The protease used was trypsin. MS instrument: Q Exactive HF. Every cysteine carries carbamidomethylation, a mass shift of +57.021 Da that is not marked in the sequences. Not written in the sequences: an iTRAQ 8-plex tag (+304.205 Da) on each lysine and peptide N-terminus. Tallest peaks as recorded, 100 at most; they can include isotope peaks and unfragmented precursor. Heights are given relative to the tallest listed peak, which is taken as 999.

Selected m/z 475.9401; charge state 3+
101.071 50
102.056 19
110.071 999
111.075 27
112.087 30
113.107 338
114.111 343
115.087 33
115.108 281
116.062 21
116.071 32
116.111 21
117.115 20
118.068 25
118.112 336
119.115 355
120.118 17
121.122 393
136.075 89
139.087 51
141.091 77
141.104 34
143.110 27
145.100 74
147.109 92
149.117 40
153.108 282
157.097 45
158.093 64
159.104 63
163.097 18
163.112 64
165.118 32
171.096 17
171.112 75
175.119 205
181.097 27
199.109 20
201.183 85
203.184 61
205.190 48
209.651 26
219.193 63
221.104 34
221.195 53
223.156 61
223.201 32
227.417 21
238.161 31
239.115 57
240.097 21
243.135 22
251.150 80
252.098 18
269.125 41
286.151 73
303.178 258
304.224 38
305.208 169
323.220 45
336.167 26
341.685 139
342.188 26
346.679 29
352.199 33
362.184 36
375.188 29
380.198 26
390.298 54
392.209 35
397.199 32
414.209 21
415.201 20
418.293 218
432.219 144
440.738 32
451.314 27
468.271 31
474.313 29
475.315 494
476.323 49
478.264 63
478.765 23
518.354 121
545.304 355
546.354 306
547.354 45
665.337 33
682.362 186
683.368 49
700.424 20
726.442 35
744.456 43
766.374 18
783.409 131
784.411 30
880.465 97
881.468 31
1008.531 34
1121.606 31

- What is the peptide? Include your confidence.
  IGAPTHLEQR
Est. probability: 0.99

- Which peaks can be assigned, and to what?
  - 110.071: imm. H
- 121.122: tag reporter
- 545.304: y4
- 119.115: tag reporter
- 114.111: tag reporter
- 113.107: tag reporter
- 118.112: tag reporter
- 546.354: b3
- 115.108: tag reporter
- 303.178: y2
- 418.293: b1
- 175.119: y1
- 682.362: y5
- 432.219: y3
- 341.685: y5(2+)
- 783.409: y6
- 518.354: a3
- 880.465: y7
- 251.150: HL internal
- 171.112: PT-28 internal
- 286.151: y2-17
- 158.093: y1-17
- 223.156: HL-28 internal
- 239.115: TH internal
- 390.298: a1
- 101.071: imm. Q
- 683.368: y5 iso1
- 547.354: b3 iso1
- 744.456: b5
- 392.209: y6(2+)
- 726.442: b5-18
- 221.104: TH-18 internal
- 1008.531: y9
- 665.337: y5-17
- 352.199: THL internal
- 440.738: y7(2+)
- 881.468: y7 iso1
- 112.087: imm. R-17
- 784.411: y6 iso1
- 181.097: PT-18 internal
- 111.075: imm. H iso1
- 342.188: y5(2+) iso1
- 336.167: PTH internal
- 243.135: LE internal
- 414.209: y3-18
- 116.111: tag reporter
- 199.109: PT internal
- 117.115: tag reporter
- 102.056: imm. E
- 120.118: tag reporter